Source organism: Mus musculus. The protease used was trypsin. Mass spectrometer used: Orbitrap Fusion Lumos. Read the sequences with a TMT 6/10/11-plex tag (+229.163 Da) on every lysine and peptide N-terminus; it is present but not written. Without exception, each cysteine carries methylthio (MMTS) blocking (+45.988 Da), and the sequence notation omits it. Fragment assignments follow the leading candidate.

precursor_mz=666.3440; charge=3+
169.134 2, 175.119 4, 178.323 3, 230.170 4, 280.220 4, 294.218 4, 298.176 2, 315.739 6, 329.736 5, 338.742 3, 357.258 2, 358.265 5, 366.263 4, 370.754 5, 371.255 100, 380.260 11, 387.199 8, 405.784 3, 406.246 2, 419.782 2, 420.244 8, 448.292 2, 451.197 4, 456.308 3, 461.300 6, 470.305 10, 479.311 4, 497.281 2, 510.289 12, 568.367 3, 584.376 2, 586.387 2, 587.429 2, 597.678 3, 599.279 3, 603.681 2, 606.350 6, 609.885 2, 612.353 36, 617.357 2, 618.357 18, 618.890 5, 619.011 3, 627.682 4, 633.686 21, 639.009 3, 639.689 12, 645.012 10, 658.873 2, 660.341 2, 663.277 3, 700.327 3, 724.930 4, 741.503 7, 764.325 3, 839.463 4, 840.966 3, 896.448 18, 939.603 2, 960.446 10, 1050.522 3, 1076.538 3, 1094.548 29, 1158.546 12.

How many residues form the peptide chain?
Length: 13 residues.

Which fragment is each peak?
175.119 = y1, 230.170 = intact tag, 294.218 = b1^2, 298.176 = internal TPV, 329.736 = b2^2, 371.255 = b3-98^2, 387.199 = y3-64, 419.782 = b4-98^2, 420.244 = b3^2, 451.197 = y3, 470.305 = b5-98^2, 510.289 = b5-18^2, 568.367 = b7-98^2, 587.429 = b1, 599.279 = y5-64, 617.357 = b7^2, 618.890 = b8-98^2, 633.686 = precursor-98^3, 645.012 = precursor-64^3, 658.873 = b8-18^2, 660.341 = precursor-18^3, 663.277 = y5, 700.327 = y6-64, 724.930 = b10-98^2, 741.503 = b3-98, 764.325 = y6, 896.448 = y8-64, 939.603 = b5-98, 960.446 = y8, 1094.548 = y10-64, 1158.546 = y10

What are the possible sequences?
KAT[Phospho]PTPVTPDM[Oxidation]ER
Confidence in the match: near certain

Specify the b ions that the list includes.
b1, b2, b3 and b7.

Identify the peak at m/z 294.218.
The peak at m/z 294.218 is the ion b1^2, which here means the first residue (K), charge 2+.